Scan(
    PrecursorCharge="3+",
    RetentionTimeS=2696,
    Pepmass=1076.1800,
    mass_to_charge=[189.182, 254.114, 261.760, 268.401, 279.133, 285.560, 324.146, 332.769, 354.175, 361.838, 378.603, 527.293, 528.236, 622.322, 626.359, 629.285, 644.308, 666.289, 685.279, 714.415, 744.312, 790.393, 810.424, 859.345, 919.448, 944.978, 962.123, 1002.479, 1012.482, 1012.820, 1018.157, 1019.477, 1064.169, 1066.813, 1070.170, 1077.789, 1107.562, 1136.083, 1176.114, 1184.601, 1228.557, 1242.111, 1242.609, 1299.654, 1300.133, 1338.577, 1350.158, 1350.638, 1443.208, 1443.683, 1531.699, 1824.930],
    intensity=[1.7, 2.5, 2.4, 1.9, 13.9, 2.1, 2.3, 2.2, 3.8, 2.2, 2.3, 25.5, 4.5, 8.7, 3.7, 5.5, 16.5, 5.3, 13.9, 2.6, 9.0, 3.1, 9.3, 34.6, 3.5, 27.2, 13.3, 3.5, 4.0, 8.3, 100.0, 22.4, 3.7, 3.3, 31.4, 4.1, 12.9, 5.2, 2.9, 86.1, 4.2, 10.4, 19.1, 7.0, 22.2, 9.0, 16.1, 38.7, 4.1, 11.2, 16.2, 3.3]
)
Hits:
- SSPAGQTDDPGPLDGPDLQASHSELQVPTPGR, good, 90%
Modifications: none; Chemical formula: C135H212N40O52; Theoretical neutral mass: 3225.5174 Da; Matched intensity: 69%; Protein match: Protein VAC14 homolog (VAC14, Q08AM6); Taxon: Homo sapiens; Precursor neutral mass: 3225.518 Da; Order not shown by the fragments: P3-Q6, P12-L13, G15-D17, L18-Q26, P28-R32
Ion assignments: 527.293 = y_5 | 626.359 = y_6 | 810.424 = y_15(2+) | 944.978 = y_18(2+) | 1002.479 = y_19(2+) | 1107.562 = y_21(2+) | 1136.083 = y_22(2+) | 1184.601 = y_23(2+) | 1242.111 = y_24(2+) | 1350.158 = y_26(2+) | 1018.157 = y_30(3+) | 528.236 = b_6 | 629.285 = b_7 | 744.312 = b_8 | 859.345 = b_9 | 1338.577 = b_14 | 1350.638 = b_27(2+) | 254.114 = b_3-18 | 1228.557 = b_25-17(2+) | 1070.170 = precursor-18(3+) | 354.175 = internal PAGQ | 1242.609 = y_24(2+) 13C

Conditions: Sampled organism(s): Homo sapiens. Fragmentation by HCD.